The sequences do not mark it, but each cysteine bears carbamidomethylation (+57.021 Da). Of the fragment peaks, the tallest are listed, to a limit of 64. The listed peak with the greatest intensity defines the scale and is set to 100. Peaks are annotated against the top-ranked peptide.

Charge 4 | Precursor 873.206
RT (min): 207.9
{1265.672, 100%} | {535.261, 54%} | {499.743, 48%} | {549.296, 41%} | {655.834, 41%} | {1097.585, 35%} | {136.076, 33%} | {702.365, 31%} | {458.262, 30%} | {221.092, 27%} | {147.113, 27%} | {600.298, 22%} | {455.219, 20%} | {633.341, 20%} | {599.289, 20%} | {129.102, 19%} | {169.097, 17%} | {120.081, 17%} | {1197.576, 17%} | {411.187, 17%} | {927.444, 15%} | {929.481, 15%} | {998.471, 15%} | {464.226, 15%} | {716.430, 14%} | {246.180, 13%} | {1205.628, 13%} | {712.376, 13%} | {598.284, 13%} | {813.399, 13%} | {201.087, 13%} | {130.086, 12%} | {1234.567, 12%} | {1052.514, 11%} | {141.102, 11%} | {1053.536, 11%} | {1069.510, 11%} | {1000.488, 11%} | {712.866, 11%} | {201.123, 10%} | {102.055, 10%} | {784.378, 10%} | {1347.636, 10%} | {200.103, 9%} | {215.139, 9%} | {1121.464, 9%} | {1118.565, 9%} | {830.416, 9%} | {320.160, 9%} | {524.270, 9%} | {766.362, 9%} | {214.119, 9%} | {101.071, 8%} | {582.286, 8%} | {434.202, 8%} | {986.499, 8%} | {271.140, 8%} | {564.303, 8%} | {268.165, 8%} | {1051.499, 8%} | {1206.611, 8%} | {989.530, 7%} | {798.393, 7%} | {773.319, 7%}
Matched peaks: 147.113 (y1+ +K), 702.365 (y6+), 830.416 (y7+ +Q), 929.481 (y8+ +V), 1097.585 (y10+ +PA), 549.296 (y10++), 1265.672 (y12+ +PA), 633.341 (y12++), 600.298 (b7+), 798.393 (b9+ +PT), 927.444 (b10+ +E), 998.471 (b11+ +A), 1069.510 (b12+ +A), 1197.576 (b13+ +Q), 129.102 (y1-H2O+), 130.086 (y1-NH3+), 458.262 (y4-H2O+), 813.399 (y7-NH3+), 582.286 (b7-H2O+), 1051.499 (b12-H2O+), 141.102 (int. PA-CO), 169.097 (int. PA), 200.103 (int. AQ), 201.087 (int. EA), 201.123 (int. IS), 215.139 (int. TL), 268.165 (int. VPA), 271.140 (int. AAQ), 598.284 (int. PTEAAQ), 101.071 (imm Q), 102.055 (imm E)
First choice: TPASATAPTEAAQIISAAGDTLSVPAPAVQPEESLK (prob. 0.90)
PTMs: none
Molecular formula: C151H249N39O55
Calculated monoisotopic mass: 3488.7886 Da
Matched intensity: 52%
Backbone bonds with an ion: 12 of 35
Protein match: MICOS complex subunit MIC60 (IMMT, Q16891)
Protein's organism: Homo sapiens
Neutral mass: 3488.795 Da
Order not shown by the fragments: T1-A7, P8-T9, I14-V24, P25-A26, P27-A28, P31-L35

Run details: The sample derives from Homo sapiens. Conditions of this sample: method: Q Exactive, LC-MS/MS. The experiment used HCD for fragmentation.